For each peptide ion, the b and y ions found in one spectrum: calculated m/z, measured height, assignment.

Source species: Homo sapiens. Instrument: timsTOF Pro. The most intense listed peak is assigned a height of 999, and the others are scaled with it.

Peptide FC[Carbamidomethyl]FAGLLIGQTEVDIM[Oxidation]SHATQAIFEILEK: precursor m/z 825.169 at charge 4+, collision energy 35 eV
455.1747 (548) b3 | 583.2333 (226) b5 | 696.3174 (467) b6 | 778.4345 (773) y6 | 809.4015 (999) b7 | 873.9584 (685) y15++ | 891.5186 (306) y7 | 931.4719 (854) y16++
1045.5273 (677) y18++ | 1188.5912 (507) y21++

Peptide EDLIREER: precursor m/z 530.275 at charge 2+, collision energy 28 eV
245.0768 (859) b2 | 304.1616 (977) y2 | 358.1609 (733) b3 | 433.2041 (481) y3 | 589.3052 (444) y4 | 627.3461 (999) b5 | 702.3893 (740) y5 | 756.3887 (377) b6
815.4734 (584) y6 | 885.4312 (392) b7 | 930.5003 (659) y7

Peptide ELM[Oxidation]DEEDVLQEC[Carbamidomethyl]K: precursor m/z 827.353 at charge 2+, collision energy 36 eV
243.1339 (516) b2 | 307.1435 (489) y2 | 390.1693 (331) b3 | 436.1860 (918) y3 | 564.2446 (852) y4 | 634.2389 (402) b5 | 677.3287 (999) y5 | 763.2814 (755) b6
776.3971 (494) y6 | 878.3084 (261) b7 | 891.4241 (706) y7 | 977.3768 (451) b8 | 1020.4666 (282) y8 | 1090.4609 (494) b9 | 1149.5093 (391) y9 | 1264.5361 (239) y10
1507.5927 (49) b12

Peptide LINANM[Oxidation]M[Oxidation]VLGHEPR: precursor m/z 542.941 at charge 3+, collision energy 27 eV
227.1754 (639) b2 | 272.1717 (877) y2 | 341.2183 (539) b3 | 401.2143 (776) y3 | 412.2554 (719) b4 | 477.7449 (884) y8++ | 538.2732 (575) y4 | 551.2626 (891) y9++
595.2947 (949) y5 | 608.2841 (999) y10++ | 643.8026 (611) y11++ | 673.3338 (618) b6 | 678.3259 (554) b12++ | 700.8241 (963) y12++ | 708.3787 (474) y6 | 757.3661 (618) y13++
807.4471 (266) y7 | 820.3692 (927) b7 | 954.4825 (870) y8 | 1215.5609 (352) y10

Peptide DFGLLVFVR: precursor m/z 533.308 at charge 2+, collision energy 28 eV
263.1026 (747) b2 | 421.2558 (831) y3 | 433.2082 (747) b4 | 520.3242 (946) y4 | 633.4083 (999) y5 | 746.4923 (421) y6 | 803.5138 (673) y7

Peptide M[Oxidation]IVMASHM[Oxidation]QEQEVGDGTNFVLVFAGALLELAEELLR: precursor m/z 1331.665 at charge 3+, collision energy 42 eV
288.2030 (402) y2 | 401.2871 (351) y3 | 491.2356 (391) b4 | 530.3297 (557) y4 | 659.3723 (813) y5 | 724.3044 (517) b12++ | 730.4094 (542) y6 | 843.4935 (728) y7
879.0140 (627) y16++ | 888.3735 (648) b16++ | 928.5482 (331) y17++ | 938.8973 (683) b17++ | 972.5360 (954) y8 | 995.9188 (281) b18++ | 1061.4576 (367) b9 | 1069.4530 (999) b19++
1085.6201 (512) y9 | 1118.9872 (527) b20++ | 1138.1384 (211) y21++ | 1175.5293 (642) b21++ | 1198.7042 (90) y10 | 1225.0635 (542) b22++ | 1269.7413 (181) y11 | 1273.6969 (427) y24++
1298.5977 (422) b23++ | 1318.5588 (487) b11 | 1326.7627 (281) y12 | 1334.1162 (592) b24++ | 1362.6270 (738) b25++ | 1397.7998 (231) y13 | 1398.1455 (341) b26++ | 1454.6875 (341) b27++
1643.9366 (151) y15

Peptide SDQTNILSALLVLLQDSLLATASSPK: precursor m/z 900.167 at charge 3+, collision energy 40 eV
244.1656 (490) y2 | 331.1248 (561) b3 | 331.1976 (638) y3 | 418.2296 (528) y4 | 432.1725 (522) b4 | 489.2667 (515) y5 | 546.2155 (445) b5 | 590.3144 (818) y6
609.3223 (490) y12++ | 659.2995 (979) b6 | 661.3515 (799) y7 | 665.8643 (999) y13++ | 772.3835 (689) b7 | 774.4356 (747) y8 | 859.4156 (561) b8 | 887.5197 (309) y9
930.4527 (599) b9 | 974.5517 (64) y10 | 1043.5367 (709) b10 | 1089.5786 (599) y11 | 1156.6208 (496) b11 | 1217.6372 (277) y12 | 1248.7178 (290) y24++ | 1255.6892 (316) b12
1330.7213 (251) y13 | 1368.7733 (341) b13 | 1443.8053 (335) y14

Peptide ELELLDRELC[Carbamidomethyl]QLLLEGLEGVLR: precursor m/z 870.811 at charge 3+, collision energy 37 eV
288.2030 (738) y2 | 372.1765 (969) b3 | 436.7455 (404) y8++ | 444.2929 (708) y4 | 485.2606 (577) b4 | 549.8295 (595) y10++ | 556.3033 (595) b9++ | 573.3355 (701) y5
598.3447 (309) b5 | 636.3187 (410) b10++ | 670.4008 (595) y12++ | 686.4196 (262) y6 | 700.3480 (999) b11++ | 743.4410 (874) y7 | 750.4161 (839) y13++ | 756.8900 (785) b12++
813.4320 (743) b13++ | 869.9741 (333) b14++ | 872.4836 (874) y8 | 934.4953 (399) b15++ | 985.5677 (399) y9 | 1063.5856 (636) y18++ | 1098.6517 (256) y10 | 1111.5994 (470) b9
1184.6489 (291) y20++ | 1339.7944 (321) y12 | 1399.6886 (274) b11

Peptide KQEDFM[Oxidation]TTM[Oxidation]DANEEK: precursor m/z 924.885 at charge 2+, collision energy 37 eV
276.1554 (999) y2 | 386.2034 (583) b3 | 501.2303 (562) b4 | 519.2409 (319) y4 | 852.3404 (472) y7 | 953.3881 (819) y8

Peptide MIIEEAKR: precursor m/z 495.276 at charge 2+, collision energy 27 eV
245.1318 (360) b2 | 374.2510 (174) y3 | 487.2585 (514) b4 | 503.2936 (973) y4 | 616.3011 (256) b5 | 632.3362 (999) y5 | 745.4203 (734) y6 | 858.5043 (180) y7

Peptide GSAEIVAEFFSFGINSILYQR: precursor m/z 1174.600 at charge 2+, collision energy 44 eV
557.2930 (468) b6 | 628.3301 (999) b7 | 779.4410 (446) y6 | 904.4411 (468) b9 | 1063.5895 (71) y9

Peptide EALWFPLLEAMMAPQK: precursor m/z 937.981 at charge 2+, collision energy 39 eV
372.2242 (356) y3 | 500.2504 (999) b4 | 647.3188 (522) b5 | 744.3715 (492) b6 | 776.3793 (272) y7 | 905.4219 (447) y8 | 970.5397 (174) b8 | 1228.6428 (568) y11

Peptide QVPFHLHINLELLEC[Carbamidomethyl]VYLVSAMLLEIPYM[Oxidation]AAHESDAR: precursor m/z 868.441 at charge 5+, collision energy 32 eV
246.1561 (585) y2 | 583.7484 (710) y10++ | 600.3378 (677) b10++ | 632.2748 (835) y11++ | 664.8591 (552) b11++ | 688.8168 (677) y12++ | 714.3165 (572) y6 | 721.4012 (493) b12++
753.3381 (624) y13++ | 777.9432 (723) b13++ | 785.3536 (394) y7 | 809.8801 (408) y14++ | 842.4645 (808) b14++ | 856.3907 (999) y8 | 866.4222 (204) y15++ | 922.4798 (296) b15++
931.9424 (526) y16++ | 967.4609 (795) y17++ | 972.0140 (460) b16++ | 972.5414 (565) b8 | 1010.9770 (453) y18++ | 1053.5457 (394) b17++ | 1060.5112 (414) y19++ | 1110.0878 (447) b18++
1159.6219 (605) b19++ | 1263.5422 (447) y11 | 1304.1768 (598) b22++